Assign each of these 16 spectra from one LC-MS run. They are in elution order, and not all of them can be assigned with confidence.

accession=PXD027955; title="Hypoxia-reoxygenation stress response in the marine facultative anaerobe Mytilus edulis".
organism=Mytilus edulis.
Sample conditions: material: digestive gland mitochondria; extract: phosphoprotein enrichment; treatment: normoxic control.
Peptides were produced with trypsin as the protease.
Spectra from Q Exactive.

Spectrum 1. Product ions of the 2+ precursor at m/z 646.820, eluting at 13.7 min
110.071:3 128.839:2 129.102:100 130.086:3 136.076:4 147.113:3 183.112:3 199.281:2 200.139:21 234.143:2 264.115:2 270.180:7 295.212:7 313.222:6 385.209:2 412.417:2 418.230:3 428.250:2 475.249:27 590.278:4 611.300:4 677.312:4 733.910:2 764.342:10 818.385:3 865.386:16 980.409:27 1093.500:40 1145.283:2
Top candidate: AKLDTSSN(deam)GPSSK (99%)
Explained peaks:
ion	m/z
y1-H2O	129.102
y1-NH3	130.086
y1	147.113
b2-NH3	183.112
b2	200.139
y2	234.143
b3-H2O	295.212
b3	313.222
y4	418.230
b4	428.250
y5	475.249
y6	590.278
y12++	611.300
y7	677.312
y8	764.342
b8	818.385
y9	865.386
y10	980.409
y11	1093.500

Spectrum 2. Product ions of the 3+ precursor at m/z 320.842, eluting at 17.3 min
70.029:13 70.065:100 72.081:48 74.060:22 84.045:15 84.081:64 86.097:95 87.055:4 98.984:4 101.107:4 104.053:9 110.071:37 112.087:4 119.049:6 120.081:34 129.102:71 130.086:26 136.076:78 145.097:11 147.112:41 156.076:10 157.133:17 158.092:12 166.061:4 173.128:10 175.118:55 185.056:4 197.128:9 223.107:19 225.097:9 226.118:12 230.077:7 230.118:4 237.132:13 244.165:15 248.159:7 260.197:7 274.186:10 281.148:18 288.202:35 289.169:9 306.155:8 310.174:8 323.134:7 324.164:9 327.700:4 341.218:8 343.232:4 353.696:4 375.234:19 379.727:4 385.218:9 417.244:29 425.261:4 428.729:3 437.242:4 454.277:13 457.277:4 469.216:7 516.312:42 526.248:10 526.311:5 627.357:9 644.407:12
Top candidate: SN(deam)NKVEIR (60%); alternatively DSNKIDIR (30%)
Explained peaks for the leading candidate:
ion	m/z
immonium V	72.081
immonium E-H2O	84.045
immonium K-NH3	84.081
immonium L/I	86.097
immonium N	87.055
immonium K	101.107
immonium R-NH3	112.087
y1-NH3	158.092
y1	175.118
b2-H2O	185.056
b4++	223.107
y2	288.202
y6++	379.727
y3	417.244
y7-NH3++	428.729
y7++	437.242
y4	516.312
y5	644.407

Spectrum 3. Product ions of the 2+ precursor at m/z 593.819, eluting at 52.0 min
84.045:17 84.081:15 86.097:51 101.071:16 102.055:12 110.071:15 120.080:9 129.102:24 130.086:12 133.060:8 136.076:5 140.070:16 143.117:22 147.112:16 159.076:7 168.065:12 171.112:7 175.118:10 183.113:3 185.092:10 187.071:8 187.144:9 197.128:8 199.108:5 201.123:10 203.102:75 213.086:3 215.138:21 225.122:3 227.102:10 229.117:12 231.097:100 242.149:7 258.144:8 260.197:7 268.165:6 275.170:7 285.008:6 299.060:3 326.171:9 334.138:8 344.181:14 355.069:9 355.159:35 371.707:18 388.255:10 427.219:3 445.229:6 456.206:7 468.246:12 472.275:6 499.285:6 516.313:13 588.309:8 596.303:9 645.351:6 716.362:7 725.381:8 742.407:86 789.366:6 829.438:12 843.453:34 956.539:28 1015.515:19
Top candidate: AVGELQNDAIR as its M+1 isotope (65%); alternatively TIEVPVGDTQK (15%); alternatively something unlisted (20%)
Explained peaks for the leading candidate:
ion	m/z
immonium E-H2O	84.045
immonium L/I	86.097
immonium Q	101.071
immonium E	102.055
a2	143.117
b2	171.112
y1	175.118
y5	588.309
y6	716.362
y9	1015.515

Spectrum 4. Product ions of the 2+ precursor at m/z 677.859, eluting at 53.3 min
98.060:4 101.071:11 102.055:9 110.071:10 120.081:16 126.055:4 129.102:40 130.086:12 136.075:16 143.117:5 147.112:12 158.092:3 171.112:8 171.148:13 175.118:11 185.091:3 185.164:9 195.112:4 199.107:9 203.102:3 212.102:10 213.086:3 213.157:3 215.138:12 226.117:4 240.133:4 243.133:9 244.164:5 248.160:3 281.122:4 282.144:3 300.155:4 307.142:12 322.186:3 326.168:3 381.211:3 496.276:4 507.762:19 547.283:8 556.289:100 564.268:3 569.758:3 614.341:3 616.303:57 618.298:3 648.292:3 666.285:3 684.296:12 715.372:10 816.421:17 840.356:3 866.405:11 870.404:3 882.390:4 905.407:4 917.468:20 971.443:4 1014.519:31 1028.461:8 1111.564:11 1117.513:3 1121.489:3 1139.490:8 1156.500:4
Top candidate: LEPPTTVPSQER as its M+1 isotope (99%)
Explained peaks:
ion	m/z
immonium Q	101.071
immonium E	102.055
y1-NH3	158.092
internal PT-CO	171.112
y1	175.118
internal PS	185.091
internal PP	195.112
internal PT	199.107
internal TT	203.102
a2	215.138
b2	243.133
internal PTT-H2O	282.144
internal PTT	300.155
internal PPTTV	496.276
y9++	507.762
y10-H2O++	547.283
y10++	556.289
y5	616.303
y6	715.372
y7	816.421
y8	917.468
y9	1014.519
y10	1111.564

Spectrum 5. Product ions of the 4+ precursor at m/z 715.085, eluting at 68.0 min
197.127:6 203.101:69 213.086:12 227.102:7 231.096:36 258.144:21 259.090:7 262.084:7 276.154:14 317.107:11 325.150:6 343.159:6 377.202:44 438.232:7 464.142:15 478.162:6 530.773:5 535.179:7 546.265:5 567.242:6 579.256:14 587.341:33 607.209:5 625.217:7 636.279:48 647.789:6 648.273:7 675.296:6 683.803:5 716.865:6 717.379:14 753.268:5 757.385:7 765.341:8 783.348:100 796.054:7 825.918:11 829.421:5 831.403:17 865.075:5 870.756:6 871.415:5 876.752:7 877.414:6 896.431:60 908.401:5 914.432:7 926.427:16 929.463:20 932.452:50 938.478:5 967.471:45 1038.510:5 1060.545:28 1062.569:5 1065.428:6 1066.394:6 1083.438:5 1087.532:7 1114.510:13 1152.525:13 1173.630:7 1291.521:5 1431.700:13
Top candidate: TEENNHEQTTQ(deam)IEEIKTDEPITEK (40%); alternatively TEEN(deam)NHEQTTQIEEIKTDEPITEK (20%); alternatively TEENN(deam)HEQTTQIEEIKTDEPITEK (20%); alternatively TEENNHEQ(deam)TTQIEEIKTDEPITEK (5%); alternatively something unlisted (15%)
Explained peaks for the leading candidate:
ion	m/z
a2	203.101
b2-H2O	213.086
internal EP	227.102
b2	231.096
y2-H2O	258.144
internal EE	259.090
y2	276.154
y3	377.202
y9++	530.773
y5	587.341
y7	831.403
y8-H2O	914.432
y16-H2O++	929.463
y8	932.452
y16++	938.478
y9	1060.545
b9-H2O	1065.428
b9-NH3	1066.394
b9	1083.438
y10	1173.630
y12	1431.700

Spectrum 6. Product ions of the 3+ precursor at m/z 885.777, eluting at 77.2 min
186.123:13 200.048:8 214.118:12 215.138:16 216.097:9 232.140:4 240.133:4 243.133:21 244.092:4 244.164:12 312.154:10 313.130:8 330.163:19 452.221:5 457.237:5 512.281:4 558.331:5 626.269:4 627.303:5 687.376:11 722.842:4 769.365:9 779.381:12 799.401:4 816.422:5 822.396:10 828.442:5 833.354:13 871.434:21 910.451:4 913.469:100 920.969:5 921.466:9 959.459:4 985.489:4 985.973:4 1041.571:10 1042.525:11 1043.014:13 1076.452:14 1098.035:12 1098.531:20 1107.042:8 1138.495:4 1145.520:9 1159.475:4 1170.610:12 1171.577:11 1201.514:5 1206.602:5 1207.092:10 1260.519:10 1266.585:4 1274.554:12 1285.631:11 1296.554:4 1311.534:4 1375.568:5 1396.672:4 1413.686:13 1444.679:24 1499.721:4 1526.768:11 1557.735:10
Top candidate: LESLQN(deam)EADKLQDEKPEEAQAIR (70%); alternatively LESLQ(deam)NEADKLQDEKPEEAQAIR (15%); alternatively LESLQNEADKLQDEKPEEAQAIR as its M+1 isotope (10%)
Explained peaks for the leading candidate:
ion	m/z
a2	215.138
internal QN(deam)-CO	216.097
b2	243.133
internal QN(deam)	244.092
b3-H2O	312.154
b3	330.163
y8++	457.237
y9-H2O++	512.281
y5	558.331
y6	687.376
y7-NH3	799.401
y7	816.422
y8	913.469
y16++	920.969
y16++ isotope	921.466
y17++	985.489
y9	1041.571
y18++	1043.014
y19-H2O++	1098.035
y19-NH3++	1098.531
y19++	1107.042
y10	1170.610
y21++	1207.092
y11	1285.631
y12-NH3	1396.672
y12	1413.686
y13	1526.768

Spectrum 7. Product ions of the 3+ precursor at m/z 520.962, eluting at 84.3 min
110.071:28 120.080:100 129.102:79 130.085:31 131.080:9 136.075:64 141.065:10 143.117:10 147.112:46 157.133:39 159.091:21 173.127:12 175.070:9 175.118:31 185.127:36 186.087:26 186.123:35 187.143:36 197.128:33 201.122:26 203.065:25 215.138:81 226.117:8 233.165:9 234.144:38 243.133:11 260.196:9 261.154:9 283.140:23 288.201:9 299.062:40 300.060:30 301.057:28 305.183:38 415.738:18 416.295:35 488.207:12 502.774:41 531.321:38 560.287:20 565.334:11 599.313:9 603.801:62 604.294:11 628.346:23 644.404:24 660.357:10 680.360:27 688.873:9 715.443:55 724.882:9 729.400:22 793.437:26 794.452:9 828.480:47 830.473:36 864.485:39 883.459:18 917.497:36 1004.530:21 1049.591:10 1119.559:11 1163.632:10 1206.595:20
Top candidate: IANVNK(cam)ALDFIASK (75%); alternatively something unlisted (25%)
Explained peaks:
ion	m/z
immonium F	120.080
y1-H2O	129.102
y1-NH3	130.085
y1	147.112
a2	157.133
b2	185.127
y4-NH3++	201.122
y2	234.144
y3	305.183
y5	565.334
y6	680.360
y12++	688.873
y7	793.437
y8	864.485
y9	1049.591
y10	1163.632

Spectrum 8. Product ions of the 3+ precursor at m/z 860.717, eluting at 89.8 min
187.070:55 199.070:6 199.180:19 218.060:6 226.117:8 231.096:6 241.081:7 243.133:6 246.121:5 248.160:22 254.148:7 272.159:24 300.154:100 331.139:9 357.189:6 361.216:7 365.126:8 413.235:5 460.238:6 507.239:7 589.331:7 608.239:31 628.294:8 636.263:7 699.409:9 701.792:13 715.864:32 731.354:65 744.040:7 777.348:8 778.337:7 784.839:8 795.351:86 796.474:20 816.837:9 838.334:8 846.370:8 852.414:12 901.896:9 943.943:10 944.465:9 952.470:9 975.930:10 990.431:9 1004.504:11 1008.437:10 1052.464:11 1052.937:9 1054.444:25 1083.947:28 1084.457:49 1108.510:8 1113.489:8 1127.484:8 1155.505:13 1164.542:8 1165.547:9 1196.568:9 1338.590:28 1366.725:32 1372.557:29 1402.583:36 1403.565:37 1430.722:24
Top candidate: GELIGC(cam)FGLTEPNHGSDPSSM(ox)ETK as its M+1 isotope (90%)
Explained peaks:
ion	m/z
b2	187.070
y2	248.160
a3	272.159
b3	300.154
internal IGC(cam)	331.139
internal GC(cam)F	365.126
b4	413.235
y4-CH4SO	460.238
internal PNHGSD	608.239
y13++	701.792
y7-CH4SO	731.354
b7	777.348
y7-NH3	778.337
y15-CH4SO++	784.839
y7	795.351
y15++	816.837
y17++	901.896
b19-H2O++	975.930
y10-CH4SO	990.431
y10	1054.444
y20++	1083.947
y20++ isotope	1084.457
y11-CH4SO	1127.484
y13-CH4SO	1338.590
y13	1402.583

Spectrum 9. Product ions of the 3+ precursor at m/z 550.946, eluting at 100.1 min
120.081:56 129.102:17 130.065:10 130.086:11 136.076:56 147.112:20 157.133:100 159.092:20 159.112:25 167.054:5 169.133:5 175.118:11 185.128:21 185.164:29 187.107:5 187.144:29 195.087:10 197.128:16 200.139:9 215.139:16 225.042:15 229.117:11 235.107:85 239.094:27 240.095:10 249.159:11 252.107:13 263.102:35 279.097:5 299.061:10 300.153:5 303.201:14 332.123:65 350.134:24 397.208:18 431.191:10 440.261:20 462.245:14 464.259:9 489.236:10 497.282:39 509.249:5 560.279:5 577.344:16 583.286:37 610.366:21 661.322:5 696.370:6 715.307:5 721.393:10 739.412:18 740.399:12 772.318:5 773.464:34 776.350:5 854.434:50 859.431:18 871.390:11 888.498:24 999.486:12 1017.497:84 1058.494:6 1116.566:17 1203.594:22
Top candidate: AIDFSVYDEIGHGVK as its M+1 isotope (99%)
Explained peaks:
ion	m/z
immonium F	120.081
y1-H2O	129.102
y1-NH3	130.086
immonium Y	136.076
y1	147.112
a2	157.133
internal SV-CO	159.112
b2	185.128
internal SV	187.107
internal GH	195.087
internal ID	229.117
internal FS	235.107
internal GHG	252.107
internal DF	263.102
internal YD	279.097
b3	300.153
y3	303.201
internal DFS-H2O	332.123
internal DFS	350.134
y4	440.261
y13+++	489.236
y5	497.282
y9++	509.249
y6	610.366
y7-H2O	721.393
y7	739.412
y8	854.434
y9-H2O	999.486
y9	1017.497
y10	1116.566
y11	1203.594

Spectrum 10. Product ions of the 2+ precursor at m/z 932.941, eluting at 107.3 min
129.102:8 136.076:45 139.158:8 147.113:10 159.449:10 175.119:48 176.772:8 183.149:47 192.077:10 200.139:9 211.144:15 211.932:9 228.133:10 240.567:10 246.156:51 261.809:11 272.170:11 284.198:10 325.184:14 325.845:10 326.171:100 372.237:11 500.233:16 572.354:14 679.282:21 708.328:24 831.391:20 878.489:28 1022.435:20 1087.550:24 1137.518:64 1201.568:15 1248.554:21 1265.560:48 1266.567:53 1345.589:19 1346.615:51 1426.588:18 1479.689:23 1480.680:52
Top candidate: SSPIDVQSLNDEFADAR as its M+1 isotope (90%)
Explained peaks:
ion	m/z
y1	175.119
y2	246.156
internal PID	326.171
b5	500.233
y6	708.328
y10	1137.518
y11-NH3	1248.554
y11	1265.560
y11 isotope	1266.567
y12-H2O	1346.615
y13	1479.689
y13 isotope	1480.680

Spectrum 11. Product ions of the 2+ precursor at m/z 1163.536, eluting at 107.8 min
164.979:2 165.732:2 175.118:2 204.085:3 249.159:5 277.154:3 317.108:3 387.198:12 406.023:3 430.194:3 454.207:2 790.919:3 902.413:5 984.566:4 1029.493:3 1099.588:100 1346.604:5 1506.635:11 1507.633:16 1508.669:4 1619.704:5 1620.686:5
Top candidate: YINSDLIC(cam)SEIDNC(cam)QLPDR as its M+1 isotope (90%)
Explained peaks:
ion	m/z
y1	175.118
a2	249.159
b2	277.154
internal NSD	317.108
y3	387.198
internal INSD	430.194
y7	902.413
y11	1346.604
y12	1506.635
y12 isotope	1507.633
y13	1619.704

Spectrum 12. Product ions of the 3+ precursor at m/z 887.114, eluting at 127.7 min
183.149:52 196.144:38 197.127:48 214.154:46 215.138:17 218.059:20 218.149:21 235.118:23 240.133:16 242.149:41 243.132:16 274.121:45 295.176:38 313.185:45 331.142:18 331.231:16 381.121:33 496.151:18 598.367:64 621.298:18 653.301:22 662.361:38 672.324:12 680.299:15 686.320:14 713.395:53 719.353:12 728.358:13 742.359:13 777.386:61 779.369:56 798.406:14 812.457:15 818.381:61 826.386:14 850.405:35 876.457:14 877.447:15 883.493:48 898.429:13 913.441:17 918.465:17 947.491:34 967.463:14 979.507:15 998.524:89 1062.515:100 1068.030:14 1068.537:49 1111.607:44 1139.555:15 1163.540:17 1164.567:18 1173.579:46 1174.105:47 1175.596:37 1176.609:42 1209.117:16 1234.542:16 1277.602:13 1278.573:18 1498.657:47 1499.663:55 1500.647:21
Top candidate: IENHEGVAKFDEILDAVDGIM(ox)VAR as its M+2 isotope (90%)
Explained peaks:
ion	m/z
a2	215.138
b2	243.132
y6-CH4SO	598.367
y6	662.361
b6	680.299
y7	777.386
b7	779.369
b14++	798.406
y8-CH4SO	812.457
b8	850.405
y8	876.457
y9-CH4SO	883.493
y9	947.491
y10-CH4SO	998.524
y10	1062.515
y11-CH4SO	1111.607
y11	1175.596
y11 isotope	1176.609

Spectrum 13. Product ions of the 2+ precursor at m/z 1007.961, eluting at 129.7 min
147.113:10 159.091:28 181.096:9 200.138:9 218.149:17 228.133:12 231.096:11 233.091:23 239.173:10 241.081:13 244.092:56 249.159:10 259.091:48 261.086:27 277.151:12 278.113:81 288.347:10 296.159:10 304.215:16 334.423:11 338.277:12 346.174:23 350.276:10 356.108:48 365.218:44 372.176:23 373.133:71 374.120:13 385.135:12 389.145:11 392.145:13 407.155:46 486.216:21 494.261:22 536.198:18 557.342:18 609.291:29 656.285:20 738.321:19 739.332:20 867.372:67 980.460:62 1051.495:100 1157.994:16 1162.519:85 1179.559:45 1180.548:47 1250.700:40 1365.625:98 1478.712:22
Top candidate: YNEELWQALEEDEFAK as its M+1 isotope (99%)
Explained peaks:
ion	m/z
y1	147.113
immonium W	159.091
y2-H2O	200.138
y2	218.149
internal EE-CO	231.096
internal EE-H2O	241.081
internal NE	244.092
internal EE	259.091
b2-NH3	261.086
b2	278.113
internal EED-H2O	356.108
y3	365.218
internal EEL	372.176
internal NEE	373.133
internal EED	374.120
b3-H2O	389.145
internal DEF	392.145
b3	407.155
internal NEEL	486.216
y4	494.261
b4	536.198
y5	609.291
y6	738.321
y7	867.372
y8	980.460
y9	1051.495
y10-NH3	1162.519
y10	1179.559
y11	1365.625
y12	1478.712

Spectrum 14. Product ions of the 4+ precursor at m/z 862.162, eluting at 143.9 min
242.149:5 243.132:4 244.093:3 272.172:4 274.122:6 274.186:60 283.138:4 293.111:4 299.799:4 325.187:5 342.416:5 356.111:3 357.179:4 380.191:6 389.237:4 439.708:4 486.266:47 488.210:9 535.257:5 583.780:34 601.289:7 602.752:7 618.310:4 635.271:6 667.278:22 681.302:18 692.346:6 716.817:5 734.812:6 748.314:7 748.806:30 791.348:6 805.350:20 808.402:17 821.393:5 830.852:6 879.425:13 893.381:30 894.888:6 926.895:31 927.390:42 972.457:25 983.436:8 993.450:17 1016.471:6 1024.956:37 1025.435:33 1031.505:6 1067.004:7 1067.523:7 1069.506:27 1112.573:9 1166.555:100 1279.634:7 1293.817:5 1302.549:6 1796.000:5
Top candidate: SREDIM(ox)HGFDEYLDQLTVLPPGQWDPDVR as its M+1 isotope (98%)
Explained peaks:
ion	m/z
internal QL	242.149
internal DQ	244.093
y2	274.186
internal PGQ	283.138
internal EY	293.111
internal LDQ	357.179
internal PPGQ	380.191
y4	486.266
b4	488.210
y9++	535.257
y10++	583.780
b5	601.289
b10++	602.752
b11++	667.278
internal PPGQWD	681.302
b12++	748.806
b13++	805.350
b7-CH4SO	821.393
b15++	926.895
b15++ isotope	927.390
y8	972.457
b16++	983.436
b17-H2O++	1024.956
b17-NH3++	1025.435
y9	1069.506
y10	1166.555
y11	1279.634

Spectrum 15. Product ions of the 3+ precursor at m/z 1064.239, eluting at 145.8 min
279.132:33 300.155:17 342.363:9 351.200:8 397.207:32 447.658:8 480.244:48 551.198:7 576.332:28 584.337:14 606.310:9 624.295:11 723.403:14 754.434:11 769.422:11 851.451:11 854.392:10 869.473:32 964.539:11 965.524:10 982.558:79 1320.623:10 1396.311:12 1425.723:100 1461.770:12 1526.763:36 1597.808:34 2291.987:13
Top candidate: EAVVNKIDIPGLETIATPDETFLFTTNIK as its M+1 isotope (90%)
Explained peaks:
ion	m/z
b3	300.155
internal PGLE	397.207
y5	576.332
y6	723.403
b7	754.434
b8-H2O	851.451
b8	869.473
b9-H2O	964.539
b9-NH3	965.524
b9	982.558
y12	1425.723
b14-H2O	1461.770
y13	1526.763
y14	1597.808

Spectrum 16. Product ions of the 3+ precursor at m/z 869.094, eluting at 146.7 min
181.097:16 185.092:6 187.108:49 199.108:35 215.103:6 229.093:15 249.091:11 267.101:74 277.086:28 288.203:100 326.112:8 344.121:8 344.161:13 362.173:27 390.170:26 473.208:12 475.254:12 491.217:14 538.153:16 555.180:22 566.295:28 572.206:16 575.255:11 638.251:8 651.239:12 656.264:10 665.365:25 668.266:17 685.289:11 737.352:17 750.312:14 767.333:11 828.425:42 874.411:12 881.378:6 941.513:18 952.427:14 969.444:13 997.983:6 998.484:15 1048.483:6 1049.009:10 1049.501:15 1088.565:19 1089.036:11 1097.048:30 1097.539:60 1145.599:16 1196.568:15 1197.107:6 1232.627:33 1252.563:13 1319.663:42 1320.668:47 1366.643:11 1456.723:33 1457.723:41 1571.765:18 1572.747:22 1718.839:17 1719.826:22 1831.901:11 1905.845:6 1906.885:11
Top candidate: not identified